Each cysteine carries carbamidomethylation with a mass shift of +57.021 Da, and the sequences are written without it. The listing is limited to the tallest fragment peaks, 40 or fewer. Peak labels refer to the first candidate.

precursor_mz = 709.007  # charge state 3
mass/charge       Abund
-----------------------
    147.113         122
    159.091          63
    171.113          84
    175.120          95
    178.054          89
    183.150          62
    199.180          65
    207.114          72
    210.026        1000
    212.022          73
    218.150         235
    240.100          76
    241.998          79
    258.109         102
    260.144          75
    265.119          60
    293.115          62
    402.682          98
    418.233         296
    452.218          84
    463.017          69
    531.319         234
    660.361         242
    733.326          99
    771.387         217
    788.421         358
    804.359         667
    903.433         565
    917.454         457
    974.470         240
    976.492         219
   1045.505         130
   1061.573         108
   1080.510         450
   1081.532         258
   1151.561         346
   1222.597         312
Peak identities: y(1) +K at 147.113 | y(2) +A at 218.150 | y(4) +AE at 418.233 | y(5) +L at 531.319 | y(6) +E at 660.361 | y(7) +Q at 788.421 | y(8) +E at 917.454 | y(9) +Y at 1080.510 | y(10) +A at 1151.561 | y(11) +A at 1222.597 | b(2) +MK at 260.144 | b(7) at 733.326 | b(8) +A at 804.359 | b(8)++ at 402.682 | b(9) +V at 903.433 | b(9)++ at 452.218 | b(10) +A at 974.470 | b(11) +A at 1045.505 | y(7)-NH3 at 771.387 | internal AV at 171.113 | internal EQ-H2O at 240.100 | internal EQ at 258.109 | internal YE-CO at 265.119 | internal YE at 293.115
Plausible peptides:
* MKSEADAAVAAYEQELAEAK	99%
PTMs: none; Formula: C90H145N23O34S; Calculated monoisotopic mass: 2124.0045 Da; Matched intensity: 71%; Bond coverage: 13 of 19; Neutral mass: 2123.999 Da; Stretches of unproven order: M1-K2, S3-A7, A17-E18

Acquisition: Digestion of the proteins employed trypsin. MS used: Q Exactive.